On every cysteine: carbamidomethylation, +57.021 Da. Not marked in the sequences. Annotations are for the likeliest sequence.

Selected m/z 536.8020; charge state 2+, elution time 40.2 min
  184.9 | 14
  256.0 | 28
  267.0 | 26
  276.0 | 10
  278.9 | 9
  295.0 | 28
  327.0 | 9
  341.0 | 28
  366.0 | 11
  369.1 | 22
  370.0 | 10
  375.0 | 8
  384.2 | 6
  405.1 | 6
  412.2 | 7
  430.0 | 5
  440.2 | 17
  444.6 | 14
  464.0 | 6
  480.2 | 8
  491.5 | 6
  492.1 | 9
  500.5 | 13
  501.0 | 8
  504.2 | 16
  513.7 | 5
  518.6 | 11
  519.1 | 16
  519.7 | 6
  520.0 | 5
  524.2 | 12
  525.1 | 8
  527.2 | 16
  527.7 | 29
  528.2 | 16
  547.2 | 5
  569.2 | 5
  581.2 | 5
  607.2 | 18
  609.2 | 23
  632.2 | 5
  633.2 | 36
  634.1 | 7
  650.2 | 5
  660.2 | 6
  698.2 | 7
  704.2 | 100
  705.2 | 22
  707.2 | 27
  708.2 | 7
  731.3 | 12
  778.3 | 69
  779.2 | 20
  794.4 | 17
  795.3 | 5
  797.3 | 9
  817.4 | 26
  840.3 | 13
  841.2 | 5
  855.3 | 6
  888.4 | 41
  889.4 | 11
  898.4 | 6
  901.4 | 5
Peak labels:
276.0: y2
375.0: y3
504.2: y4
633.2: y5
704.2: y6
817.4: y7
888.4: y8
444.6: y8²⁺
480.2: y9²⁺
184.9: b2
256.0: b3
369.1: b4
440.2: b5
569.2: b6
698.2: b7
797.3: b8
898.4: b9
341.0: a4
412.2: a5
527.7: p-H2O²⁺
634.1: y5 isotope
705.2: y6 isotope
889.4: y8 isotope
Possible sequences:
1. LAAIAEEVTR (0.95)
Chemical formula: C46H81N13O16
Monoisotopic mass: 1071.5924 Da
Error: -2.8 ppm
Matched intensity: 49%
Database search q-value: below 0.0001
Measured neutral mass: 1071.589 Da
Stretches of unproven order: none

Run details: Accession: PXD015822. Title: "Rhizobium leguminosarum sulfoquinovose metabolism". Sample species: Rhizobium cf. leguminosarum. Experimental condition: material: whole cell lysate; treatment: sulfoquinovose. For digestion, trypsin was used. The spectra come from LTQ Orbitrap Elite, and fragmentation was by CID. Fragments were measured at unit resolution, so match them within 0.5 m/z.